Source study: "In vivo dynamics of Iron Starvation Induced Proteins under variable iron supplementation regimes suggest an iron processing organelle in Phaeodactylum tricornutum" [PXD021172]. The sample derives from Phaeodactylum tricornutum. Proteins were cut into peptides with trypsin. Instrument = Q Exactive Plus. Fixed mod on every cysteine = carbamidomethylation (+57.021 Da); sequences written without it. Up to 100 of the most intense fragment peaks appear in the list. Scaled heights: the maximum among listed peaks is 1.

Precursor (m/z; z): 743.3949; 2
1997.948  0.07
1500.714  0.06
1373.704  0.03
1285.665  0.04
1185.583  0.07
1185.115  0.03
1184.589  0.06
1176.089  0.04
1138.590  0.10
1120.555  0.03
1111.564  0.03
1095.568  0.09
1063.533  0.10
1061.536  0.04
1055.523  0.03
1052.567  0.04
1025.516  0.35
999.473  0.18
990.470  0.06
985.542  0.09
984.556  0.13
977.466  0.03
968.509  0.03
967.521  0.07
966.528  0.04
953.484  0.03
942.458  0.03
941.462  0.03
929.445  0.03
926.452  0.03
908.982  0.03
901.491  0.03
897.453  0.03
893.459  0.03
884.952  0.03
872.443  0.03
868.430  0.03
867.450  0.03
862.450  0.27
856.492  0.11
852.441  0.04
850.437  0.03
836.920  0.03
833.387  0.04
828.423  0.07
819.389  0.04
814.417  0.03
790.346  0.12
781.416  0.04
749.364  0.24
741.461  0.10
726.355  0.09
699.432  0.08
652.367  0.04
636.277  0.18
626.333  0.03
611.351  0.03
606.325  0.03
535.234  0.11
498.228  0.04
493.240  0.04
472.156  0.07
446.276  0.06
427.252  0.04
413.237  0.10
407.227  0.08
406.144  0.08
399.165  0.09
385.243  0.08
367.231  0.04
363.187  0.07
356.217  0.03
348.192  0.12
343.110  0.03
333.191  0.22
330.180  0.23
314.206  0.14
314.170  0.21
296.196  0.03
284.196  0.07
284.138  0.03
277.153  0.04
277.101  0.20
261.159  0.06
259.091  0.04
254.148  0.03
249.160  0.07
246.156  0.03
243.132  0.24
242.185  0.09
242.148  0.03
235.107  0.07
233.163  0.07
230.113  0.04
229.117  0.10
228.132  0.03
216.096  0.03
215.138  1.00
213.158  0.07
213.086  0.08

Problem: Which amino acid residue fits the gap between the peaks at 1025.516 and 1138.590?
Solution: Spacing 113.074 -> leucine or isoleucine (L/I), residue mass 113.084.

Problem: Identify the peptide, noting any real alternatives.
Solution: LSFLYLITGDTDK [99%]

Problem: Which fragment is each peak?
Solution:
363.187	y3+
535.234	y5+
636.277	y6+
749.364	y7+
862.450	y8+
1025.516	y9+
1138.590	y10+
1285.665	y11+
348.192	b3+
330.180	b3-H2O+
606.325	b5-H2O+
385.243	internal LITG